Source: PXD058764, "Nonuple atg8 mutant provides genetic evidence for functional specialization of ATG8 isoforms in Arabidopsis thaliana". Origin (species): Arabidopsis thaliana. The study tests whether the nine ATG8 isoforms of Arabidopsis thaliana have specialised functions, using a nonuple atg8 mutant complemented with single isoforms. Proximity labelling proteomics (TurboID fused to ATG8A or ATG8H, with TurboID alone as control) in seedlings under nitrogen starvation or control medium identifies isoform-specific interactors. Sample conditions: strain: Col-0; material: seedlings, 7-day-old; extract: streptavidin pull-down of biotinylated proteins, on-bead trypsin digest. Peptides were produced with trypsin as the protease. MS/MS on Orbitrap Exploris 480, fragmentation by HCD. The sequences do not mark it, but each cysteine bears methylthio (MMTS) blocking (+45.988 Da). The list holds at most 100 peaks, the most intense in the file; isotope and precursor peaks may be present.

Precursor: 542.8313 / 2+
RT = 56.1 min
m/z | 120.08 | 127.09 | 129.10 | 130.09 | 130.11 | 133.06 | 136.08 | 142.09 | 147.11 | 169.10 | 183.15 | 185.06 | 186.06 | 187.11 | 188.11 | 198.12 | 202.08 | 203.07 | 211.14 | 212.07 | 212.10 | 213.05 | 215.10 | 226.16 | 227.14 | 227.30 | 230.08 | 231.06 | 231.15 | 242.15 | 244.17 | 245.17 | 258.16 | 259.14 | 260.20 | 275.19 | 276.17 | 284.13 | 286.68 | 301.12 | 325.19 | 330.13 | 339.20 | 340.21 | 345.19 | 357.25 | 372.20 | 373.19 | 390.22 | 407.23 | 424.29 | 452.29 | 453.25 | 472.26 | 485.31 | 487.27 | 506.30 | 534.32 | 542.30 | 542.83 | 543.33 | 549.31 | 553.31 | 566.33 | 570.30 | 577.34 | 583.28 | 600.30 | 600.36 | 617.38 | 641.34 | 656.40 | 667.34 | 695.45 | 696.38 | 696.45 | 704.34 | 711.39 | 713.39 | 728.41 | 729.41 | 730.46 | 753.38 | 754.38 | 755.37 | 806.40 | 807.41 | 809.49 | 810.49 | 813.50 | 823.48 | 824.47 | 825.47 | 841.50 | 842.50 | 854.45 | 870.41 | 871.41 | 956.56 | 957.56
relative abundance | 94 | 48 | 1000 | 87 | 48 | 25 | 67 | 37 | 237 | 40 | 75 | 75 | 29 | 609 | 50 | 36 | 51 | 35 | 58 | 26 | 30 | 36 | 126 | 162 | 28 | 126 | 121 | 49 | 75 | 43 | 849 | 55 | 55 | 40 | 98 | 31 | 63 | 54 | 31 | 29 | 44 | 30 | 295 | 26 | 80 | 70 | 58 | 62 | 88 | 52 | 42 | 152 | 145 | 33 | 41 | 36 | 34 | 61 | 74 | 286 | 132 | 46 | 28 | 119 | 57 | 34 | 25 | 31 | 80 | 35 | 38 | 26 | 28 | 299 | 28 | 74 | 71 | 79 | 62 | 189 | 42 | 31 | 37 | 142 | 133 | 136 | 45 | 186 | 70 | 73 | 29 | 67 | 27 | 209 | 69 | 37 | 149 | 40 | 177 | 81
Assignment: KFNPLQIPK, probability 0.99
PTMs: none; Precursor mass error: +3.7 ppm; Intensity explained: 60%; Bonds covered: 8 of 8; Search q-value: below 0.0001; Precursor neutral mass: 1083.648 Da; Residues whose order the peaks leave open: none
Assigned peaks:
m/z 120.08: imm F
m/z 129.10: y1-18
m/z 130.09: y1-17
m/z 130.11: y1-18 iso1
m/z 147.11: y1
m/z 226.16: y2-18
m/z 227.14: y2-17
m/z 244.17: y2
m/z 245.17: y2 iso1
m/z 258.16: b2-18
m/z 259.14: b2-17
m/z 276.17: b2
m/z 325.19: int(NPL)
m/z 339.20: int(PLQ)
m/z 340.21: int(PLQ) iso1
m/z 357.25: y3
m/z 372.20: b3-18
m/z 373.19: b3-17
m/z 390.22: b3
m/z 452.29: int(PLQI)
m/z 453.25: int(NPLQ)
m/z 472.26: int(FNPL)
m/z 485.31: y4
m/z 487.27: b4
m/z 534.32: precursor-17^2+
m/z 542.83: precursor^2+
m/z 543.33: precursor^2+ iso1
m/z 695.45: y6
m/z 696.45: y6 iso1
m/z 711.39: b6-17
m/z 728.41: b6
m/z 729.41: b6 iso1
m/z 809.49: y7
m/z 810.49: y7 iso1
m/z 813.50: a7
m/z 823.48: b7-18
m/z 824.47: b7-17
m/z 825.47: b7-17 iso1
m/z 841.50: b7
m/z 842.50: b7 iso1
m/z 956.56: y8
m/z 957.56: y8 iso1